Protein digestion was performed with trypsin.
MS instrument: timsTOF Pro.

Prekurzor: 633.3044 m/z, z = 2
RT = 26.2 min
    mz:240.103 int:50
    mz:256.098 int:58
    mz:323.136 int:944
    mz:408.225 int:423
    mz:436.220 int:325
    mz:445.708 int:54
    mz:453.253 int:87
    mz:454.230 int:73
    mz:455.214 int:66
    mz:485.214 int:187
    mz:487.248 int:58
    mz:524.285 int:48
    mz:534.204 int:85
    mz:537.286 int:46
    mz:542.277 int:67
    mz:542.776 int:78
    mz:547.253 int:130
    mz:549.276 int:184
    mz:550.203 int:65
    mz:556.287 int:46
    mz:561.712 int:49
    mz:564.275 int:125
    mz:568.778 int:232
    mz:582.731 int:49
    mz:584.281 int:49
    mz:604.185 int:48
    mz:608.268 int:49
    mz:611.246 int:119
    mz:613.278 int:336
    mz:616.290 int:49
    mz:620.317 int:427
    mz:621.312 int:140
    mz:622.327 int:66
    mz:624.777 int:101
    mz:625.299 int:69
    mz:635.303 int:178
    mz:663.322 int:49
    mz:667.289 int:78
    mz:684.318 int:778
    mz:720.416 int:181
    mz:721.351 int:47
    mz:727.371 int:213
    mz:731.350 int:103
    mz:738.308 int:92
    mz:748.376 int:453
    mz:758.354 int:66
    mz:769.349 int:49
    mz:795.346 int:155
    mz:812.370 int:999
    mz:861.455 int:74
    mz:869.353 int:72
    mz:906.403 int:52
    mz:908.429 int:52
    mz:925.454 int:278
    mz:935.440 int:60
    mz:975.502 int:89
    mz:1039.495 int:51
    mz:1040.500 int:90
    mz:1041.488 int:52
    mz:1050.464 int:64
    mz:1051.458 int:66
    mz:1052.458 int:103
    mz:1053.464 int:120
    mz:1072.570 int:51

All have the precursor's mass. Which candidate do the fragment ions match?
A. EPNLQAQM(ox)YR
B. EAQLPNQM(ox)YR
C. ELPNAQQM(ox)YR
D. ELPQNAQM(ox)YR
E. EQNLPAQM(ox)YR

EPNLQAQM(ox)YR, option A.

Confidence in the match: very strong
Interpreted peaks:
485.214	y3
613.278	y4
684.318	y5
812.370	y6
925.454	y7
1039.495	y8
568.778	y9 2+
454.230	b4
549.276	y4-CH4SO
620.317	y5-CH4SO
667.289	y5-NH3
748.376	y6-CH4SO
795.346	y6-NH3
861.455	y7-CH4SO
908.429	y7-NH3
975.502	y8-CH4SO
323.136	b3-H2O
436.220	b4-H2O
564.275	b5-H2O
524.285	int. PNLQA